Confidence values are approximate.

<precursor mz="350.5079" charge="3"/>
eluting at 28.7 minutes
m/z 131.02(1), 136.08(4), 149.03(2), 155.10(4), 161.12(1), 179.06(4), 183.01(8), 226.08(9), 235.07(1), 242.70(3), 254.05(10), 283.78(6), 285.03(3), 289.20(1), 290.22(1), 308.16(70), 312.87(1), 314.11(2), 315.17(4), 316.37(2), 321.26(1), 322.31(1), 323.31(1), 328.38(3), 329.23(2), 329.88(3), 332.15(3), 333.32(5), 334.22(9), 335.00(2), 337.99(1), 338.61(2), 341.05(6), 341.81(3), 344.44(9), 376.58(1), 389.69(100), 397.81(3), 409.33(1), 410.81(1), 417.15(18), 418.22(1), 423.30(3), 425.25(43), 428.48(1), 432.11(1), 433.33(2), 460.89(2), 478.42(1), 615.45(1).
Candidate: EAAYMHSIK
Confidence: 99%
Share of listed intensity explained: 72%
From protein: NAD-specific glutamate dehydrogenase (gluD, P27346)
Location: 401-409
What each peak is: {"242.70": "y4²⁺", "308.16": "y5²⁺", "389.69": "y6²⁺", "425.25": "y7²⁺", "183.01": "b2-H2O", "254.05": "b3-H2O", "417.15": "b4-H2O", "344.44": "precursor-H2O³⁺", "136.08": "immonium Y", "418.22": "b4-H2O M+1"}

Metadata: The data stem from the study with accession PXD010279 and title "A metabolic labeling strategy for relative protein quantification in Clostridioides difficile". The specimen is from Clostridioides difficile 630. Conditions of this sample: strain: 630Δerm; material: cells; extract: cytosolic protein fraction; medium: brain heart infusion (BHI) complex medium; time: late exponential phase; internal standard: 15N-labelled cells grown on 15N-CDCM. The protease here was trypsin. MS2 spectra: CID, acquired on LTQ Orbitrap Velos. Low-resolution MS/MS; allow 0.5 m/z on fragment masses.